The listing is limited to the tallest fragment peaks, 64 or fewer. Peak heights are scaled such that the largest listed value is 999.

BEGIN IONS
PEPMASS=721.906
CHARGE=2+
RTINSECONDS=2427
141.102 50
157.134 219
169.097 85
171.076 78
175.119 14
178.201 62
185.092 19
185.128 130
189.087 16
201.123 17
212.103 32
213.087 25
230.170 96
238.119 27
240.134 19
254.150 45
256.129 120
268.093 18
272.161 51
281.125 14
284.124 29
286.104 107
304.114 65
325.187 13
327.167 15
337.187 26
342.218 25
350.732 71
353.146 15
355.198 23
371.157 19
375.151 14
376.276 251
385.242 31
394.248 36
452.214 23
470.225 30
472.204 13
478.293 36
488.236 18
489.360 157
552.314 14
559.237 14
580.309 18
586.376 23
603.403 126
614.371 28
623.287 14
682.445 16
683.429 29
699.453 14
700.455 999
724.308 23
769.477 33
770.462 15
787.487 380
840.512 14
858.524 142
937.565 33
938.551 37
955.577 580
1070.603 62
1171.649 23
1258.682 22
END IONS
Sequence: ALSTDPASPNLK[TMT6plex]
Match confidence: 99%
Modifications: a TMT 6/10/11-plex tag on K12 | Chemical formula: C60[13C]4H108N15[15N]O21 | Bonds covered: 10 of 11 | From protein: Talin-1 (Tln1, P26039) | Residues: 1321-1332 | Measured neutral mass: 1441.797 Da | Order not fixed by the main ion series: A1-L2
Explained peaks: y_4 at 700.455, y_7 at 955.577, y_5 at 787.487, y_1 at 376.276, a_2 at 157.134, y_2 at 489.360, y_6 at 858.524, b_2 at 185.128, y_3 at 603.403, int(PAS) at 256.129, int(STD-H2O) at 286.104, intact tag at 230.170, int(PA) at 169.097, int(ST-H2O) at 171.076, int(STD) at 304.114, y_8 at 1070.603, b_3 at 272.161, int(PA-CO) at 141.102, b_3-H2O at 254.150, y_7-NH3 at 938.551, y_7 2+ at 478.293, y_5-H2O at 769.477, y_7-H2O at 937.565, int(PN) at 212.103, b_5-H2O at 470.225, int(DPA) at 284.124, y_4-NH3 at 683.429, int(PAS-H2O) at 238.119, int(DP) at 213.087, y_3-NH3 at 586.376, y_9 at 1171.649, b_4-H2O at 355.198, y_10 at 1258.682, int(SP) at 185.092, int(DPAS) at 371.157, b_5 at 488.236, int(PASPNL) at 580.309, int(LS) at 201.123, y_4-H2O at 682.445, int(ST) at 189.087, y_5-NH3 at 770.462, y_6-H2O at 840.512, int(PNL) at 325.187

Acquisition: Sample source (organism): Mus musculus. Conditions of this sample: run type: fraction series; material: liver; genotype: Hlcs floxed; time: 24 h fasted; tmt mix: eGFP-injected control and iCre-injected Hlcs liver knockout; fraction: 20. The digestion used trypsin. Fragmentation by HCD; spectra measured on Orbitrap Fusion Lumos.